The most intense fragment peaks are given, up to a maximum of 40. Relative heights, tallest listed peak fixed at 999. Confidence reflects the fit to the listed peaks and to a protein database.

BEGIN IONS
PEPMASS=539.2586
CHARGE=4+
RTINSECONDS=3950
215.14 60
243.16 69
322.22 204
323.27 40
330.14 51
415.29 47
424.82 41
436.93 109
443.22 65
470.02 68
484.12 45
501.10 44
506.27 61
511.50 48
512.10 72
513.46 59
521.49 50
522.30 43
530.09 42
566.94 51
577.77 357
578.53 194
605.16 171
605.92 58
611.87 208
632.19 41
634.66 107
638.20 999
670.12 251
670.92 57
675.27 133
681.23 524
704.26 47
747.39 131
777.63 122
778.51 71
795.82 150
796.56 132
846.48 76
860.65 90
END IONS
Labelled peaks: {"322.22": "y2", "747.39": "y5", "846.48": "y6", "577.77": "y9^2", "634.66": "y10^2", "638.20": "y16^3", "681.23": "y17^3", "243.16": "b2", "436.93": "b12^3", "611.87": "b16^3", "215.14": "a2", "605.16": "b11^2 or y15^3"}
Putative peptide: IEVN[+0.9840]GDKEDAHVVFYDFR, likely
Measured neutral mass: 2153.005 Da

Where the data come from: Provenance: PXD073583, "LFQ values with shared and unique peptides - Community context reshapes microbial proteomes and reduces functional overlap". Recorded for this sample: medium: YCFA medium. The digesting enzyme was trypsin. Acquired with CID fragmentation. Fragment masses are of low resolution, good to about 0.5 m/z.